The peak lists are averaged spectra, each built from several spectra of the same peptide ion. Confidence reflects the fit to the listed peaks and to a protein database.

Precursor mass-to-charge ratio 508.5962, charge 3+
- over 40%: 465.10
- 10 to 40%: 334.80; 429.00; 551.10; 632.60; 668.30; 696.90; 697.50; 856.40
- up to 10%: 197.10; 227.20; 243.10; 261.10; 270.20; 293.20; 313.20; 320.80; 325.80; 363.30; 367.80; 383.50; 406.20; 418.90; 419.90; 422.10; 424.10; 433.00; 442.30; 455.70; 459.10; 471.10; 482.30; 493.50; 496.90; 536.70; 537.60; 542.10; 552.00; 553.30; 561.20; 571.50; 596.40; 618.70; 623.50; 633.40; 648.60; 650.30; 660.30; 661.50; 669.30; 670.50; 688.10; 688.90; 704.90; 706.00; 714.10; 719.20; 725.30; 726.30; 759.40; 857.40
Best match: PSKEPEPVVHYEI (near certain)
Mods: none; Theoretical neutral mass: 1522.7668 Da; Order taken from the database: S2-E4, P7-V8, V9-H10
Annotation: 465.10 [b12³⁺], 429.00 [y7²⁺], 334.80 [b6²⁺], 696.90 [b12²⁺], 551.10 [b10²⁺], 632.60 [b11²⁺], 856.40 [y7], 668.30 [b6], 714.10 [y12²⁺], 857.40 [y7+i], 493.50 [y8²⁺], 669.30 [b6+i], 442.30 [b4], 243.10 [y2-H2O], 660.30 [y5], 650.30 [b6-H2O]

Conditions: The sample analysed here came from Rattus norvegicus. The method of fragmentation was CID. Fragment masses are of low resolution, good to about 0.5 m/z.